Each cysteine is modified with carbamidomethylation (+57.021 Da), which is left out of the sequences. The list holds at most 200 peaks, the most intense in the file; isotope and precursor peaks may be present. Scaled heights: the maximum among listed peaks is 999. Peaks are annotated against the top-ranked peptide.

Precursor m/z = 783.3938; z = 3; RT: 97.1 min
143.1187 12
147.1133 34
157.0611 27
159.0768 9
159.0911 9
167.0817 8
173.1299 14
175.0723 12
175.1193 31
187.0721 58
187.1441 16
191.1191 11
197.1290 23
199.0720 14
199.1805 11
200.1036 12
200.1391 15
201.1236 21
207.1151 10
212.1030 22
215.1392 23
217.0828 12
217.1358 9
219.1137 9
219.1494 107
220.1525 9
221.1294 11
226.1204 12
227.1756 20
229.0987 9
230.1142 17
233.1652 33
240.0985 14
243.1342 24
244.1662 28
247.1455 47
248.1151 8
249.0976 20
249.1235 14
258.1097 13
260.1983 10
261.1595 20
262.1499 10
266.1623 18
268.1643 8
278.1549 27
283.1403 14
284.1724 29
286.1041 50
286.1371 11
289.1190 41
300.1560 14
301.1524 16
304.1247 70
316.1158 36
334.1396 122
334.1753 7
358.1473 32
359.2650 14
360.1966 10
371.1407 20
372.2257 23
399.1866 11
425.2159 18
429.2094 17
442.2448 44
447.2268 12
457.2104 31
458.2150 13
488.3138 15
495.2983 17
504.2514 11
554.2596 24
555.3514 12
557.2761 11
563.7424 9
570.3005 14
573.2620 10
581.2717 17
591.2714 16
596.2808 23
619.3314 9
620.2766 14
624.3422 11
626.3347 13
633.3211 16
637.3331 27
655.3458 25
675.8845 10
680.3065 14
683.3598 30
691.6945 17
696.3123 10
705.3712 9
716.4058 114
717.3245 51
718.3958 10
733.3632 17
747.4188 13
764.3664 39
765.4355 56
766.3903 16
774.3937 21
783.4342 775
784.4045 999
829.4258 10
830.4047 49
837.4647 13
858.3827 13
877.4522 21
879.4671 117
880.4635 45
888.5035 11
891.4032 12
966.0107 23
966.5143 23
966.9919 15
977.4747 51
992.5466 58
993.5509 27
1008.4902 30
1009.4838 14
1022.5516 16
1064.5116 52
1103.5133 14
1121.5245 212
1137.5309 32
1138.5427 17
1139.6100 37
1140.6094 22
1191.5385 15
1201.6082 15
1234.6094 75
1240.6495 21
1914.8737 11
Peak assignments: 147.1133 is y1, 200.1036 is int AGA, 212.1030 is int GAT-H2O, 219.1494 is a2, 220.1525 is a2 iso1, 230.1142 is int GAT, 247.1455 is b2, 260.1983 is y2, 283.1403 is int TAQ-H2O, 301.1524 is int TAQ, 334.1753 is b3, 359.2650 is y3, 457.2104 is int PMEV, 458.2150 is int PMEV iso1, 488.3138 is y4, 570.3005 is int PMEVL, 591.2714 is b6-H2O, 680.3065 is b7, 716.4058 is y6, 879.4671 is y7, 880.4635 is y7 iso1, 891.4032 is b10-H2O, 992.5466 is y8, 993.5509 is y8 iso1, 1139.6100 is y9, 1140.6094 is y9 iso1, 1191.5385 is b13-H2O, 1240.6495 is y10
Candidates:
  FVSGSMAGATAQTFIYPMEVLK	0.90
Modified residues: none | Elemental formula: C107H166N24O31S2 | Precursor mass error: +0.1 ppm | Bond coverage: 12 of 21 | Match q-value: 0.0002 | From protein: Mitochondrial adenyl nucleotide antiporter SLC25A24 (SLC25A24, A5PJZ1) | Protein positions: 292-313 | Taxon: Bos taurus | Measured neutral mass: 2347.160 Da | Residues whose order the peaks leave open: F1-V2, G4-A7, G8-Q12, P17-M18
Likely also present: DAFLGSFLYEYSR, charge 2, m/z 784.37; its peaks: 175.1193 is y1, 187.0721 is b2, 262.1499 is y2, 334.1396 is b3, 425.2159 is y3, 447.2268 is b4, 554.2596 is y4, 717.3245 is y5, 830.4047 is y6, 977.4747 is y7, 1064.5116 is y8, 1121.5245 is y9, 1234.6094 is y10

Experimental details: The sample was taken from Bos taurus. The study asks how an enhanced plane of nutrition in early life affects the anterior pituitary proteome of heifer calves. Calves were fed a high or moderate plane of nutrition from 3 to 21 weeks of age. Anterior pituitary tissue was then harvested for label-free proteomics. Sample conditions: material: anterior pituitary; time: 21 weeks of age. The proteins were cleaved with trypsin. Data were collected with HCD fragmentation on Q Exactive HF.